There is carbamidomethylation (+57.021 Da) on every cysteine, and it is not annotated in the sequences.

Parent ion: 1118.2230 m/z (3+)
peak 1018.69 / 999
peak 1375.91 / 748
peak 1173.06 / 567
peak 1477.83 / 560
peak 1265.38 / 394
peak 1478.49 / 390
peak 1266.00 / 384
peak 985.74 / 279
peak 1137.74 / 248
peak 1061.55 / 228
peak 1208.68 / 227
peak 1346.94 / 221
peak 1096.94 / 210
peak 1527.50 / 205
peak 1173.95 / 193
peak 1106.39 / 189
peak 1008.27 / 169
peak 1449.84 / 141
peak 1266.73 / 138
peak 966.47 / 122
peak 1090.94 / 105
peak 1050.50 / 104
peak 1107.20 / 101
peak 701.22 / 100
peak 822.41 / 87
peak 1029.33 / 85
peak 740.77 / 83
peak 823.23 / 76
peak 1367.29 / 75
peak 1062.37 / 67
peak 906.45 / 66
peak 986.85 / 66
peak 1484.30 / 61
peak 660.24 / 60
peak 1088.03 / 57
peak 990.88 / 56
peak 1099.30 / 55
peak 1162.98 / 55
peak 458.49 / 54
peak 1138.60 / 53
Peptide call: GLEVGM[+15.9949]GYNAATDEWVNMIEAGIVDPTKVTR [good, 90%]
Modified residues: oxidation on M6; Elemental formula: C145H230N38O49S2; Precursor error: +10.6 ppm; Explained intensity: 67%; Backbone bonds with an ion: 14 of 30; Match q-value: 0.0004; Protein: Chaperonin GroEL (groEL, A0A2T5I8C0); Taxon: Trichococcus patagoniensis
Fragment matches: y(8)++ (458.49), b(7)+ (660.24), y(6)+ (701.22), y(15)++ (822.41), y(26)+++ (966.47), y(27)+++ (985.74), b(10)+ (1008.27), y(28)+++ (1018.69), y(18)++ (1029.33), b(11)-H2O+ or y(29)+++ (1061.55), y(20)++ (1137.74), b(22)++ (1162.98), y(21)++ (1173.06), y(22)++ (1208.68), y(23)++ (1265.38), y(24)++ (1346.94), y(25)++ (1375.91), y(27)++ (1477.83), y(28)++ (1527.50)

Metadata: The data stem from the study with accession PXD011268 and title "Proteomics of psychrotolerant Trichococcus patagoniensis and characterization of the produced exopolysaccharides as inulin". Source organism: Trichococcus patagoniensis. Experimental condition: strain: DSM 18806T; material: cells; treatment: growth at 0 °C; extract: French press lysate, in-gel tryptic digest; fraction: gel slice b. Digestion enzyme: trypsin. Fragmentation: CID; instrument: LTQ Orbitrap. Fragment masses are of low resolution, good to about 0.5 m/z.